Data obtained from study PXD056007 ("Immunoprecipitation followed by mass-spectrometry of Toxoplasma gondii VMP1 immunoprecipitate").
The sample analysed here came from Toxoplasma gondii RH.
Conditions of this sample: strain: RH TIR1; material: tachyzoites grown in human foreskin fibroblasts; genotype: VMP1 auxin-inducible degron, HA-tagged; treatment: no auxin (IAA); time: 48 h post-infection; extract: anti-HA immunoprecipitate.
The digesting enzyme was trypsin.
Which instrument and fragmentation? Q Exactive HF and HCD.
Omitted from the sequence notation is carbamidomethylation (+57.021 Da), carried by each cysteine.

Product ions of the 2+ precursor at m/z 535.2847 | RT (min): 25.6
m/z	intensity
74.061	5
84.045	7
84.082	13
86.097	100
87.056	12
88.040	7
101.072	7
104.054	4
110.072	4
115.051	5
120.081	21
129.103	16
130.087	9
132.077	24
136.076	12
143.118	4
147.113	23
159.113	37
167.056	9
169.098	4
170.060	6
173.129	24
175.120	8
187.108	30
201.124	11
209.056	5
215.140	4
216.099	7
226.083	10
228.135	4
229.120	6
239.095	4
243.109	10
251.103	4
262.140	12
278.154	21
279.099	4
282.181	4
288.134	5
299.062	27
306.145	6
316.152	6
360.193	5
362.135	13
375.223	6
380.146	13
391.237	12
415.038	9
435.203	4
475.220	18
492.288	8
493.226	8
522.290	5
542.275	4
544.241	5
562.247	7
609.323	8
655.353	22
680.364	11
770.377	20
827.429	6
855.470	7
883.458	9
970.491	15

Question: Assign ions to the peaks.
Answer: immonium L/I = 86.097; a2 = 159.113; b2 = 187.108; internal-SI-CO = 173.129; y1 = 147.113; y5 = 655.353; y2 = 278.154; y6 = 770.377; y1-H2O = 129.103; y8 = 970.491; internal-DYT = 380.146; internal-DYT-H2O = 362.135; immonium K-NH3 = 84.082; immonium Y = 136.076; y3 = 391.237; internal-SI = 201.124; y7 = 883.458; y1-NH3 = 130.087; y4 = 492.288; immonium D = 88.040; internal-SID = 316.152; internal-ID = 229.120; immonium T = 74.061; internal-TI = 215.140; immonium M = 104.054; b3-H2O = 282.181; internal-DY-CO = 251.103; b2-H2O = 169.098; internal-DY = 279.099

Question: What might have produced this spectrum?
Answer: VSIDYTIMK [confident, 99%]

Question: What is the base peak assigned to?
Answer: The annotation at m/z 86.097 is immonium L/I, which stands for the immonium ion of leucine or isoleucine.

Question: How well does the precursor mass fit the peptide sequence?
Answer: The calculated m/z comes out at 535.2835, for an error of +2.2 ppm.

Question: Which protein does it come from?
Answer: Trypsin domain-containing protein (TGVEG_262920, V4YUS0), residues 787 to 795; it is shared, with other genes numbering 1.